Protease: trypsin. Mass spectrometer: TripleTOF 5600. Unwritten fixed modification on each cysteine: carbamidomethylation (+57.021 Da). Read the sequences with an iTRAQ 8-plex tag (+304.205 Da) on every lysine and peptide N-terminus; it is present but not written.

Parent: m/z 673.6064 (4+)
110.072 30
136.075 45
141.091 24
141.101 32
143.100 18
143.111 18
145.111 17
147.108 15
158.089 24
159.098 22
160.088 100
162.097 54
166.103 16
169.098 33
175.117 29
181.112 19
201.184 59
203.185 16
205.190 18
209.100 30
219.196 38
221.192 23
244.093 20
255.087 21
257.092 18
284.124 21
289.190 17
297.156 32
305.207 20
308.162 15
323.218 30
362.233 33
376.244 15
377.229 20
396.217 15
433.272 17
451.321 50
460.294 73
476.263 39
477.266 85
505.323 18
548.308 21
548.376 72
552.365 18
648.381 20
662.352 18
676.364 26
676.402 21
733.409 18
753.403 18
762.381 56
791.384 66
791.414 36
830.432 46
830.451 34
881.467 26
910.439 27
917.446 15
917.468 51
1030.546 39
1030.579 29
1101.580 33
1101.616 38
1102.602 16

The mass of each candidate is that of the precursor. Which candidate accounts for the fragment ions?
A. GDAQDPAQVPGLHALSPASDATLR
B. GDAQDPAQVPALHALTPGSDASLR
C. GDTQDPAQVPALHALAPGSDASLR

Option A, GDAQDPAQVPGLHALSPASDATLR. Compare the matched b and y ions: 13 for A, 7 for B and 3 for C.

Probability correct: 99%
What each peak is: 477.27 is b(2), 460.29 is y(4), 791.38 is b(5), 917.47 is y(9), 830.43 is y(8), 476.26 is int(PGLHA), 1030.55 is y(10), 1101.58 is y(11), 362.23 is b(1), 297.16 is int(PAQ), 110.07 is imm. H, 175.12 is y(1), 676.36 is b(4), 284.12 is int(DPA), 548.31 is b(3), 662.35 is y(6), 753.40 is y(15)²⁺